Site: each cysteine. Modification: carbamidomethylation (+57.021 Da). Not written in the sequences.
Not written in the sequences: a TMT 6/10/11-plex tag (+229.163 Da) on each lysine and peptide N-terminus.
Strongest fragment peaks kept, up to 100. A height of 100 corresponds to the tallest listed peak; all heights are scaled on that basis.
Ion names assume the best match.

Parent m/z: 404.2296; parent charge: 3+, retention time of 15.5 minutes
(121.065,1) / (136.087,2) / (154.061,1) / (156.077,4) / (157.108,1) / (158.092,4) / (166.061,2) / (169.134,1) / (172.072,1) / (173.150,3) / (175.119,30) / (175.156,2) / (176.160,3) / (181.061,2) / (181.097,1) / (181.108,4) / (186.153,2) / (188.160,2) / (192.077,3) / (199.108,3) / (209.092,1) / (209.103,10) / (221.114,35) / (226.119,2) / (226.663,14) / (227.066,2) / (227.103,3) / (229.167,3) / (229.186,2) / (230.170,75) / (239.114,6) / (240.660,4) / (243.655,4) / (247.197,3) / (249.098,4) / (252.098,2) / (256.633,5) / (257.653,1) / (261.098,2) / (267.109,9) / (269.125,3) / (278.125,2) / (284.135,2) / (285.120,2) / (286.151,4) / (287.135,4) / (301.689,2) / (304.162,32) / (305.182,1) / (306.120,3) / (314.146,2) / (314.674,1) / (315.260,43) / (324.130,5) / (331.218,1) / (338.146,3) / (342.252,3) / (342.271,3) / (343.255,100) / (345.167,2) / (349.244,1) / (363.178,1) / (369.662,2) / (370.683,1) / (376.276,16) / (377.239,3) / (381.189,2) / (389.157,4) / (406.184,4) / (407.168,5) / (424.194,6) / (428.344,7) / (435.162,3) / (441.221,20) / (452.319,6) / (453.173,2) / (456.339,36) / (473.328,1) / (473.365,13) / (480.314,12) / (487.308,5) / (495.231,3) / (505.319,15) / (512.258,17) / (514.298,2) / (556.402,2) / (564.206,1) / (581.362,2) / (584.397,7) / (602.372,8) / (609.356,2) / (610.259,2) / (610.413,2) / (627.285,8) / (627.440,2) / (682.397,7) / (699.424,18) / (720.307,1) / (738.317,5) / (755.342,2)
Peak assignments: 175.12 y1, 304.16 y2, 441.22 y3, 221.11 y3++, 512.26 y4, 256.63 y4++, 627.29 y5, 314.15 y5++, 755.34 y6, 343.26 b1, 456.34 b2, 584.40 b3, 699.42 b4, 157.11 y1-H2O, 158.09 y1-NH3, 286.15 y2-H2O, 287.14 y2-NH3, 424.19 y3-NH3, 495.23 y4-NH3, 610.26 y5-NH3, 738.32 y6-NH3, 369.66 y6-NH3++, 682.40 b4-NH3, 315.26 a1, 428.34 a2, 556.40 a3, 181.11 internal AH-CO, 209.10 internal AH, 239.11 internal HE-CO, 249.10 internal HE-H2O, 267.11 internal HE, 324.13 internal DAH, 338.15 internal AHE, 453.17 internal DAHE, 230.17 whole tag
Best hit: LLQDAHER
Estimated probability: 99%
Modifications: only the fixed ones
Molecular formula: C49[13C]4H88N15[15N]O16
Monoisotopic mass: 1209.6669 Da
Precursor mass error: +0.1 ppm
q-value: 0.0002

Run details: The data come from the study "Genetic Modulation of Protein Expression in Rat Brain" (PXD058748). Biological source: Rattus norvegicus. Experimental condition: material: whole brain. Protease used: trypsin. Acquisition: HCD on Orbitrap Fusion.